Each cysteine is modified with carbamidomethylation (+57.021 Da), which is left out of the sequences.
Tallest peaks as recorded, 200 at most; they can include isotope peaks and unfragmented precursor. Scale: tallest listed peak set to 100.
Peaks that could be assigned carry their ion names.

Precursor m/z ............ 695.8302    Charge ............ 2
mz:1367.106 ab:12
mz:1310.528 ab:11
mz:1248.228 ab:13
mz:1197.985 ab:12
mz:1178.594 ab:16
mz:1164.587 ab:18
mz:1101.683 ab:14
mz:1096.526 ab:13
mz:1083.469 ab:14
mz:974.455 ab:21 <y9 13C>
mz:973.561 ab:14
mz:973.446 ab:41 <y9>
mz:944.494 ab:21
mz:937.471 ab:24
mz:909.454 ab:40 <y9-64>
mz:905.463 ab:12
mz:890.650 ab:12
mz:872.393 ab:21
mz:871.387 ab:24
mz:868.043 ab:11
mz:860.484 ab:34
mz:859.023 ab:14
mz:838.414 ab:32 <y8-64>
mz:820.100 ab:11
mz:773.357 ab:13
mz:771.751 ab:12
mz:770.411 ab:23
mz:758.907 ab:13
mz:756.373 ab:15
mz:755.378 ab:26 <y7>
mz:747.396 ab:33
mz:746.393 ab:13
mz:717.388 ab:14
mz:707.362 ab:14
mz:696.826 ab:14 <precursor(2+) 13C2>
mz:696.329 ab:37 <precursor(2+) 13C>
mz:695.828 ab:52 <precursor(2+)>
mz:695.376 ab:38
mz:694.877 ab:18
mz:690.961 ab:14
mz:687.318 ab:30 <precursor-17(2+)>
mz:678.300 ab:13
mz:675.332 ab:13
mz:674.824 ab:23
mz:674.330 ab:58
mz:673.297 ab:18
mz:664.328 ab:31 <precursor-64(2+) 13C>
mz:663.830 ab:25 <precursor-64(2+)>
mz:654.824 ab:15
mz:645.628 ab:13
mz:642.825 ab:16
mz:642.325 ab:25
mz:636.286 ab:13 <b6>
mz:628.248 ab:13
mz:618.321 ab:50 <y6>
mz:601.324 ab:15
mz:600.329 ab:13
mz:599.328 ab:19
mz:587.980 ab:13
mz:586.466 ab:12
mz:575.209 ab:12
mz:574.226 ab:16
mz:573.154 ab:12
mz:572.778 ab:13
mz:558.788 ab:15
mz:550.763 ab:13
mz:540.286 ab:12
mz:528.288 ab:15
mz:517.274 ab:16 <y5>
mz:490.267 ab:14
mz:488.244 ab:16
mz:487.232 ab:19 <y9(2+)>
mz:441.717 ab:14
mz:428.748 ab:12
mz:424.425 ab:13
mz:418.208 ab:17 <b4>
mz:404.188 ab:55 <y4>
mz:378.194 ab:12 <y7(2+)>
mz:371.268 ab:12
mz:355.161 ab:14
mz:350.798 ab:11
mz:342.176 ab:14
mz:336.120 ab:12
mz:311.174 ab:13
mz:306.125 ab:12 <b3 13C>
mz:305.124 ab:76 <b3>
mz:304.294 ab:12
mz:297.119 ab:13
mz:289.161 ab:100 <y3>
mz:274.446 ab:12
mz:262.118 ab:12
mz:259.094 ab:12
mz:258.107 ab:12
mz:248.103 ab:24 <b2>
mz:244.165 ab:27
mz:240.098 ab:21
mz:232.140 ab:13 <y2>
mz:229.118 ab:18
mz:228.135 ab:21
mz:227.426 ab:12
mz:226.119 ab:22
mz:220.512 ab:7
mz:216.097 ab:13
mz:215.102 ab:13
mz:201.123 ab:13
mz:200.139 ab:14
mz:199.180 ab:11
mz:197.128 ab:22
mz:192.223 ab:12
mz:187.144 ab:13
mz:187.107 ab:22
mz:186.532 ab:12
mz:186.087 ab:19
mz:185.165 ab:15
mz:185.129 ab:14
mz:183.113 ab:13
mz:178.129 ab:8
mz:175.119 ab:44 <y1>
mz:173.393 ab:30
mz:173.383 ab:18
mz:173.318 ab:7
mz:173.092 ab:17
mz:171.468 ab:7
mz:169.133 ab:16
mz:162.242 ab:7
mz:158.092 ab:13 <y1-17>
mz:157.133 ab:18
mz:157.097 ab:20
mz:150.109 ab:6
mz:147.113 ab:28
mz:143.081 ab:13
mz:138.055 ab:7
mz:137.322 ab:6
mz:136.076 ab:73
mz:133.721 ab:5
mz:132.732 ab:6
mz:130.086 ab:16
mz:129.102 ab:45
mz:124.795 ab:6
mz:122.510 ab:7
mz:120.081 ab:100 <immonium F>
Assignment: (carb)-GFGIAM(ox)HTLDGGR - highly likely
Molecular formula: C58H91N19O19S; Theoretical neutral mass: 1389.6459 Da; Matched intensity: 33%; Bonds covered: 10 of 12; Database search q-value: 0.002; Precursor neutral mass: 1389.646 Da; Order not fixed by the main ion series: G1-F2, A5-M6

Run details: Sample details: organism: human gut microbiota; material: fecal microbes (stool). Digestion enzyme: trypsin. The fragmentation method was HCD, and the measurements were made on Orbitrap Fusion.